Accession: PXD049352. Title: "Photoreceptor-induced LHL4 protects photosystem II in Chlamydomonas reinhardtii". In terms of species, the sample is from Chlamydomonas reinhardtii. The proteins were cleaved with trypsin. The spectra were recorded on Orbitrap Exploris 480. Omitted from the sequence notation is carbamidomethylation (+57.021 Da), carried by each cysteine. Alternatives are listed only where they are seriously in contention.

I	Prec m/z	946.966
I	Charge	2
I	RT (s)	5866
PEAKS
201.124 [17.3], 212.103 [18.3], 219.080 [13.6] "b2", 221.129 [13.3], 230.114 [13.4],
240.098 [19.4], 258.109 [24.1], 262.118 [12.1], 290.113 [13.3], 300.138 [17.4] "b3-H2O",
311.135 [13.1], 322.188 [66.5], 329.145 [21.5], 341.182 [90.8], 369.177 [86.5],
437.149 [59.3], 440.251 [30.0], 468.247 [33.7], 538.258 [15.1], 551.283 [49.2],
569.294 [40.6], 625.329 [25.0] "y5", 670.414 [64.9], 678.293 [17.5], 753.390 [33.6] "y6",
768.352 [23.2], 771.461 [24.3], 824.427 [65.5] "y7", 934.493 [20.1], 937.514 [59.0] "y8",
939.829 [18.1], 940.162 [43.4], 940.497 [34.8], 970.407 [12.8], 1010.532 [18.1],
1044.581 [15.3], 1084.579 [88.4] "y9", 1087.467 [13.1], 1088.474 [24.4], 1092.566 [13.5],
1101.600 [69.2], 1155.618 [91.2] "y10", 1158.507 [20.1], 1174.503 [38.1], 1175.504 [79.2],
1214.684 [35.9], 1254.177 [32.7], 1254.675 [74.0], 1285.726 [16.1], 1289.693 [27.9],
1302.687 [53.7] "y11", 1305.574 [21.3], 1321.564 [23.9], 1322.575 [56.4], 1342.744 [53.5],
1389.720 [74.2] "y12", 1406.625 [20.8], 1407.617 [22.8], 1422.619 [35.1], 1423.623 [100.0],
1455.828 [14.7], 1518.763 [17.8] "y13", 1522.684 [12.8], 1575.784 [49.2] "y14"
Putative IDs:
1. MSVGESFAFLAQSSYIR (confidence 0.99)
Chemical formula: C85H129N21O26S
Intensity explained: 25%
Backbone bonds with an ion: 11 of 16
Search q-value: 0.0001
From protein: ADP,ATP carrier protein (CHLRE_08g358526v5, A8JID6)
Species: Chlamydomonas reinhardtii
Measured neutral mass: 1891.917 Da
Residues the ladder does not order: M1-S2, S13-R17